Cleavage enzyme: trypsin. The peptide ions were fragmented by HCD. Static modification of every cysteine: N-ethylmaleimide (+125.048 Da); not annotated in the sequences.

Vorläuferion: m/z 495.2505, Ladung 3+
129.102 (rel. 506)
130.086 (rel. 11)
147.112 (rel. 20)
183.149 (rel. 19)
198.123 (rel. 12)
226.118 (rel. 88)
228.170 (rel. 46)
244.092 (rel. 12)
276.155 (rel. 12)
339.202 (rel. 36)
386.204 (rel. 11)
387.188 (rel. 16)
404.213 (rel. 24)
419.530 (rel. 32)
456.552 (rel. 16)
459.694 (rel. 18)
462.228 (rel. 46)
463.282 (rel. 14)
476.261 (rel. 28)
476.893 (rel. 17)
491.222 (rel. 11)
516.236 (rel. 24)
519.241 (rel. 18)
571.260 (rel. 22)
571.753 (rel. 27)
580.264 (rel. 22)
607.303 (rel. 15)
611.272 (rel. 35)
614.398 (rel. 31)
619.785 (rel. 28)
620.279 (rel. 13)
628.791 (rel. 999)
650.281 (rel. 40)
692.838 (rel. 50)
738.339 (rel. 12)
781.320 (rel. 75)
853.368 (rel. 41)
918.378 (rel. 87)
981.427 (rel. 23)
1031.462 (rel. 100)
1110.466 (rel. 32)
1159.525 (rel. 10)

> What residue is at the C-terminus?
Lysine [K].

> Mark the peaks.
y_1-H2O+ at 129.102, y_1-NH3+ at 130.086, y_1+ at 147.112, internal PQ-CO at 198.123, internal PQ at 226.118, b_2+ at 228.170, internal DQ at 244.092, y_2+ at 276.155, internal PQL at 339.202, y_3-H2O+ at 386.204, y_3-NH3+ at 387.188, y_3+ at 404.213, y_10+++ at 419.530, y_7++ at 459.694, y_11+++ at 462.228, internal PQLH at 476.261, y_8++ at 516.236, y_4+ at 519.241, y_9-H2O++ at 571.260, y_9-NH3++ at 571.753, y_9++ at 580.264, internal PQLHM at 607.303, y_10-H2O++ at 619.785, y_10-NH3++ at 620.279, y_10++ at 628.791, y_5+ at 650.281, y_11++ at 692.838, internal PQLHMM at 738.339, y_6+ at 781.320, y_7+ at 918.378, y_8+ at 1031.462, y_9+ at 1159.525

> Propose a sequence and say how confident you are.
1. VKPQLHMMDQEK (firm)